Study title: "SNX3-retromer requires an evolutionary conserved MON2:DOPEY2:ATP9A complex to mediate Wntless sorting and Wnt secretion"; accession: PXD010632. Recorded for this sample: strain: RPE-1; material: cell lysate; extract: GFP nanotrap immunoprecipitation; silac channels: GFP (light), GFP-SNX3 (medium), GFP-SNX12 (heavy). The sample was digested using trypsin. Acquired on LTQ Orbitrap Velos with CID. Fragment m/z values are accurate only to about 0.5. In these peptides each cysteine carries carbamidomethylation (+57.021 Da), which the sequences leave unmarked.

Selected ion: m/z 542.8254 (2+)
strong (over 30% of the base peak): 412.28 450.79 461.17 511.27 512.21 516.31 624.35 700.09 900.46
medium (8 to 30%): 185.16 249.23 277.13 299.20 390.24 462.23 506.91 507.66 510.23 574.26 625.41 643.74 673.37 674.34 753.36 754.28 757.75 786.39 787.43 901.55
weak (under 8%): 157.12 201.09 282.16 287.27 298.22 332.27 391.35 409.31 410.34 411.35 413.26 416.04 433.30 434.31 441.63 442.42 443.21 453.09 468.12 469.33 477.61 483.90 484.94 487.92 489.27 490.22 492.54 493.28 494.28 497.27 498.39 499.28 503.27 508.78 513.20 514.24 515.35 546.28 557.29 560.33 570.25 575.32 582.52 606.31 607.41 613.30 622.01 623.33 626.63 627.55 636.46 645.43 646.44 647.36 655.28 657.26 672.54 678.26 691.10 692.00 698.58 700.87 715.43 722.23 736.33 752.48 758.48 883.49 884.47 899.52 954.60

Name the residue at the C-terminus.
Residue: arginine (R).

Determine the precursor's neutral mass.
1083.636 Da [(m/z − 1.00728) × 2].

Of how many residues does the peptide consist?
It contains 9 residues.

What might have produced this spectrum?
AIFEIVLNR[Label:13C(6)15N(4)] [confident, 99%]

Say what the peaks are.
157.12: a2, 185.16: y1 or b2, 299.20: y2, 412.28: y3, 413.26: y3 isotope, 450.79: y7++, 461.17: b4, 462.23: b4 isotope, 511.27: y4, 574.26: b5, 575.32: b5 isotope, 624.35: y5, 625.41: y5 isotope, 655.28: b6-H2O, 673.37: b6, 674.34: b6 isotope, 736.33: y6-NH3, 753.36: y6, 754.28: y6 isotope, 786.39: b7, 787.43: b7 isotope, 900.46: y7, 901.55: y7 isotope

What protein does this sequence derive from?
U5 small nuclear ribonucleoprotein 200 kDa helicase (SNRNP200, O75643), residues 1094 to 1102.